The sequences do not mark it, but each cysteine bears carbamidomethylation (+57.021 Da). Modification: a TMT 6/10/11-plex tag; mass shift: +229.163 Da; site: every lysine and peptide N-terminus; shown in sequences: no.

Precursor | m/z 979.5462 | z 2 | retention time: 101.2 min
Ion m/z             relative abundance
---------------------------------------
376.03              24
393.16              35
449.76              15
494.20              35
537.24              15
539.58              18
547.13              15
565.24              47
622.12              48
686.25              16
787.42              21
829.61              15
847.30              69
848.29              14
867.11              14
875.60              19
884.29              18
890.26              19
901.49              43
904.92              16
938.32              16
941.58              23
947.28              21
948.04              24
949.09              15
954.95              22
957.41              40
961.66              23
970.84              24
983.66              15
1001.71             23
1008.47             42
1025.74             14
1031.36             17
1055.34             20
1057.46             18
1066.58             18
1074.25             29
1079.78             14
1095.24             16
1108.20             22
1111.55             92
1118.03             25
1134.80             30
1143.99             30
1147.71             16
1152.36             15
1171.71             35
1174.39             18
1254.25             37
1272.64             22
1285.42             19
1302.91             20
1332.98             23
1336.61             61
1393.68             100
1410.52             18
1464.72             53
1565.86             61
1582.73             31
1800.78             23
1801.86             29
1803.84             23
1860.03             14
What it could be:
1) YTAGPQPLNTFYK (confidence 0.99)
Precursor mass error: +3.2 ppm | Cleavages seen: 9 of 12 | From protein: Acetyl-coenzyme A transporter 1 (SLC33A1, O00400) | Protein's organism: Homo sapiens | Observed mass: 1957.078 Da | Order not shown by the fragments: P5-Q6, P7-L8, F11-Y12
Peaks accounted for: 393.16 b1; 494.20 b2; 537.24 a3; 547.13 b3-H2O; 565.24 b3; 622.12 b4; 686.25 y3; 787.42 y4; 847.30 b6; 848.29 b6 isotope; 884.29 y5-NH3; 901.49 y5; 1057.46 b8; 1111.55 y7; 1171.71 b9; 1272.64 b10; 1336.61 y9; 1393.68 y10; 1464.72 y11; 1565.86 y12; 1582.73 b12

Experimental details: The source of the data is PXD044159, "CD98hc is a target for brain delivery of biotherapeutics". Sampled organism(s): Homo sapiens. The digesting enzyme was trypsin. The fragmentation method was CID, and the measurements were made on Orbitrap Fusion. MS2 resolution: low (0.5 m/z tolerance).